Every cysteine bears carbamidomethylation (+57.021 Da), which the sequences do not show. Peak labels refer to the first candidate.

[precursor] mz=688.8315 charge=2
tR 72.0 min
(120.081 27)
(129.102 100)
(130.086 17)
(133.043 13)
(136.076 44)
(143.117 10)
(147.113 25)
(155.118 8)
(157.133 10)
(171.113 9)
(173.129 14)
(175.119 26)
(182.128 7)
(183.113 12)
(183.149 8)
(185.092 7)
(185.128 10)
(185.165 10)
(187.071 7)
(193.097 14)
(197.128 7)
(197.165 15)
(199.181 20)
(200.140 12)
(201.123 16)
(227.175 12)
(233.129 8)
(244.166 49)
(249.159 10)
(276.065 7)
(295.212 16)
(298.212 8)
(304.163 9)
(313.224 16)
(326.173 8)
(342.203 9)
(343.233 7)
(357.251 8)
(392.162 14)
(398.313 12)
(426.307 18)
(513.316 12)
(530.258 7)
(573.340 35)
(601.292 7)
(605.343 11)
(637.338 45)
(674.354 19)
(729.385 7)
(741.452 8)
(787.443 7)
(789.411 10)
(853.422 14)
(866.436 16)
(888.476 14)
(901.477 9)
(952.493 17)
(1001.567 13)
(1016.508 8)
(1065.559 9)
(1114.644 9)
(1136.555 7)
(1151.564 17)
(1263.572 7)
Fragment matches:
129.102	y1-H2O
130.086	y1-NH3
133.043	C(cam) immonium
147.113	y1
173.129	a2
183.113	b2-H2O
201.123	b2
244.166	y2
357.251	y3
674.354	y6
787.443	y7
901.477	y8
1016.508	y9
1263.572	y11
Leading candidate: ISCDNLGMELPK 99%
Chemical formula: C57H97N15O20S2; Share of listed intensity explained: 31%; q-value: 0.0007; Neutral mass: 1375.648 Da; Residues whose order the peaks leave open: G7-E9
Probably mixed in: KALIVTDPFM[Oxidation]VK, 2+, precursor 689.39. Ions: b2 200.140, b3 313.224, b4 426.307, y5 637.338, b7 741.452, y9 1065.559

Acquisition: Experimental condition: organism: Clostridium kluyveri-dominated enrichment culture; material: cell pellet; medium: mineral medium. Cleaved with trypsin. Spectra were acquired by HCD fragmentation; the instrument was Q Exactive.